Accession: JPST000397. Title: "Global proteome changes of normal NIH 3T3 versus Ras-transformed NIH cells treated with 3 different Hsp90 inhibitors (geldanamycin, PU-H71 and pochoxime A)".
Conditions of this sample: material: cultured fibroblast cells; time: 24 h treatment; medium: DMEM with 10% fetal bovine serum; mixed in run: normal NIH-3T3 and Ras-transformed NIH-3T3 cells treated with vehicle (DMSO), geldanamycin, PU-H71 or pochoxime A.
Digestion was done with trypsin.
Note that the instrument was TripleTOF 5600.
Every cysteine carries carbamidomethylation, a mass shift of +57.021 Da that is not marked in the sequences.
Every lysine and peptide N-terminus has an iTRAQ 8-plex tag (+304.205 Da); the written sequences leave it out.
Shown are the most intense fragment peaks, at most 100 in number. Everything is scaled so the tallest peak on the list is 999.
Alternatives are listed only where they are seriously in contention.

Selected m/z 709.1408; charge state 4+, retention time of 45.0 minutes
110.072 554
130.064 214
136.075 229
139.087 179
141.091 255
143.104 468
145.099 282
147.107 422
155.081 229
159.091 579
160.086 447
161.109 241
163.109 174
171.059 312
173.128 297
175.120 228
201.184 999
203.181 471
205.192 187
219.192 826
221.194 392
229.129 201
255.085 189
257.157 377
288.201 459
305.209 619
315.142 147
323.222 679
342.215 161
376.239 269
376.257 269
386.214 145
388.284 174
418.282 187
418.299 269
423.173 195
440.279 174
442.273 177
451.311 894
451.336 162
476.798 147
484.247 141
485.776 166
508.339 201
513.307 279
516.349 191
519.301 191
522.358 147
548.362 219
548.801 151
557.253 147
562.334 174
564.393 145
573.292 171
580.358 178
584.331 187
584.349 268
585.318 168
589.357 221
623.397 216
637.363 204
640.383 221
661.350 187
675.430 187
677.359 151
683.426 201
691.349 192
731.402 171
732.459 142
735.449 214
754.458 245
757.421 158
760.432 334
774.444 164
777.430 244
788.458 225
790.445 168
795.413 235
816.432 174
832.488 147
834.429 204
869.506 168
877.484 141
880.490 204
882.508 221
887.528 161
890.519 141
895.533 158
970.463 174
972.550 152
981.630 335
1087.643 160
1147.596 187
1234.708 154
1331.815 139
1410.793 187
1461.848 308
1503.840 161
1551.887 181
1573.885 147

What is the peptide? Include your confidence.
AHAVAQVDAWQQLQTFFHK
Confidence: firm, 99%

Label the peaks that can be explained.
ion	m/z
immonium H	110.072
immonium W	159.091
b2^2	257.157
b4^2	342.215
y1	451.311
b2	513.307
b8^2	548.801
b9^2	584.331
b3	584.349
b10^2	677.359
b4	683.426
y3	735.449
b5	754.458
b6	882.508

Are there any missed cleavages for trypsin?
Zero missed sites.

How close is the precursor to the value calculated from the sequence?
The calculated m/z equals 709.1394; accordingly, the error equals +2.0 ppm.